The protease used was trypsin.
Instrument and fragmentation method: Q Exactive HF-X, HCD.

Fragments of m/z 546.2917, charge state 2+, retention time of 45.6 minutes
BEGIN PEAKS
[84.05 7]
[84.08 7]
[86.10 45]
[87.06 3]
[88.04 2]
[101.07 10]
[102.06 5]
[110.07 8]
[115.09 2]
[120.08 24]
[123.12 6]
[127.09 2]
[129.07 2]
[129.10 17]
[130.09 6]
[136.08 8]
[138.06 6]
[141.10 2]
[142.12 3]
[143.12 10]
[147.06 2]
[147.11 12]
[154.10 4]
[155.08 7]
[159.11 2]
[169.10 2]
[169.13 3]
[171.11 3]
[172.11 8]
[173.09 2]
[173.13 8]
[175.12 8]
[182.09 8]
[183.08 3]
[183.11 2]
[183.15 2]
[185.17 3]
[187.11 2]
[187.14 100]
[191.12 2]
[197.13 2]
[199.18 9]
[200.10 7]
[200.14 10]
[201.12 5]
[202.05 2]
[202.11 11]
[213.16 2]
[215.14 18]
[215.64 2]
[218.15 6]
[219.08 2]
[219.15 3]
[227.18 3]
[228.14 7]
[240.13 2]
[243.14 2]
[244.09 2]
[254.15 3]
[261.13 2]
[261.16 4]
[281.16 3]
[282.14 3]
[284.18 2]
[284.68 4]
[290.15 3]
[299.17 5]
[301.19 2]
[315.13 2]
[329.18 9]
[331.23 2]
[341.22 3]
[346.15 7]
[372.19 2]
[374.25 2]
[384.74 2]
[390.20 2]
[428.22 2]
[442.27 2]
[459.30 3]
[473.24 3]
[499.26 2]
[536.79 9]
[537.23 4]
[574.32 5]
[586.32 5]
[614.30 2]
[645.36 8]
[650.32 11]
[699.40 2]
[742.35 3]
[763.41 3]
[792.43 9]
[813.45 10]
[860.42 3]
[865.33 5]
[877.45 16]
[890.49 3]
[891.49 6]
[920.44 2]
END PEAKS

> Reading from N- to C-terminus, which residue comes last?
Lysine, K.

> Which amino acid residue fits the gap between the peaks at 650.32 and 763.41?
It works out to 113.09, which fits leucine or isoleucine (L/I) (residue mass 113.08).

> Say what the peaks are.
147.11 is y1, 261.16 is y2, 390.20 is y3, 537.23 is y4, 650.32 is y5, 763.41 is y6, 877.45 is y7, 215.14 is b2, 329.18 is b3, 442.27 is b4, 129.10 is y1-H2O, 130.09 is y1-NH3, 372.19 is y3-H2O, 473.24 is y4-CH4SO, 586.32 is y5-CH4SO, 699.40 is y6-CH4SO, 813.45 is y7-CH4SO, 860.42 is y7-NH3, 197.13 is b2-H2O, 187.14 is a2, 301.19 is a3, 341.22 is internal-INI, 84.05 is imm E-H2O, 84.08 is imm K-NH3, 86.10 is imm L/I, 87.06 is imm N, 102.06 is imm E

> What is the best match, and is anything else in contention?
TINILM[+15.9949]ENK
Match confidence: high, 99%

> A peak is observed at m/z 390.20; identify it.
You are looking at y3 at m/z 390.20, which corresponds to the last 3 residues (ENK), charge 1+.

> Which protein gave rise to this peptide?
Uncharacterized protein ycf16 (ycf16, D1J705), residues 194 to 202.

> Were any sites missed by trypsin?
Zero missed sites.